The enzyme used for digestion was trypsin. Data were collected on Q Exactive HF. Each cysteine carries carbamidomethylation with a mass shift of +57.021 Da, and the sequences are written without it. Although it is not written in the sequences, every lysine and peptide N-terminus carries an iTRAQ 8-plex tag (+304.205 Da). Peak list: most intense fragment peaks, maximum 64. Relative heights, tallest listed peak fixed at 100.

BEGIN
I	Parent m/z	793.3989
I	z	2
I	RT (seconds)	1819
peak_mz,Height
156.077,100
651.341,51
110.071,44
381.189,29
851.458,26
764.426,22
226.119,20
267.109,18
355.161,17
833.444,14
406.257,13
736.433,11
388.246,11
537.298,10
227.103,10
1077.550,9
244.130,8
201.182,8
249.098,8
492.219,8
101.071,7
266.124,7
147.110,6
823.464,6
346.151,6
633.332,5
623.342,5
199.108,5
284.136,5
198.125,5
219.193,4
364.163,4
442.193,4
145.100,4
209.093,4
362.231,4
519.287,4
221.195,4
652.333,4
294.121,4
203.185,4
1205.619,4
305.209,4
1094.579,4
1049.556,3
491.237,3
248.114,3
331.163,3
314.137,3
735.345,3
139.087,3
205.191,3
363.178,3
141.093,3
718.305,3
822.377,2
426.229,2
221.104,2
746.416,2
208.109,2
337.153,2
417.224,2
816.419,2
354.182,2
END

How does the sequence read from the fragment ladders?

From precursor m/z 793.3989 and charge 2+, the neutral mass comes to 1584.783 Da.

Starting from water plus a proton (19.018), the y series reads from the C-terminus:
y1 156.077: +137.059 = H
y2 284.136: +128.059 = Q
y3 381.189: +97.053 = P
y(n) 735.345: +354.156 = a stretch that the mass alone does not identify
y(n) 822.377: +87.032 = S
From the final y ion to the full peptide (MH+): 763.41 = a stretch that the mass alone does not identify

b ions, from the N-terminus, starting at a proton (1.007):
b1 406.257: +405.250 = T with the terminal +304.21
b2 537.298: +131.041 = M
b3 651.341: +114.043 = N
b4 764.426: +113.085 = L/I
b5 851.458: +87.032 = S
b7 1077.550: +226.092 = a gap that may be E + P (this step gives no order)
b8 1205.619: +128.069 = Q
Remaining mass between the last b ion and MH+ - H2O: 362.16 = a stretch that the mass alone does not identify

Combined: TMNLS<226.092>QPQH. These steps give only the mass of each gap. I and L are not distinguished.

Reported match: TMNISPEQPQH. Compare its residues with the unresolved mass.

226.092 = PE (calculated 226.095)
The whole peptide comes to 1584.787 Da, against 1584.783 measured.

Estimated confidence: 99%
Fragment annotation: y(1) at 156.077; y(2) at 284.136; y(3) at 381.189; y(6) at 735.345; y(7) at 822.377; b(1) at 406.257; b(2) at 537.298; b(3) at 651.341; b(4) at 764.426; b(5) at 851.458; b(7) at 1077.550; b(8) at 1205.619; y(2)-H2O at 266.124; y(2)-NH3 at 267.109; y(3)-H2O at 363.178; y(3)-NH3 at 364.163; y(4)-H2O at 491.237; y(4)-NH3 at 492.219; y(6)-NH3 at 718.305; b(2)-H2O at 519.287; b(3)-H2O at 633.332; b(4)-H2O at 746.416; b(5)-H2O at 833.444; a(3) at 623.342; a(4) at 736.433; a(5) at 823.464; a(7) at 1049.556; internal-QP-CO at 198.125; internal-PE-CO at 199.108; internal-PE-H2O at 209.093; internal-QP at 226.119; internal-PE at 227.103; internal-SPE at 314.137; internal-PEQ-H2O at 337.153; internal-PEQ at 355.161; internal-SPEQ at 442.193; immonium Q at 101.071; immonium H at 110.071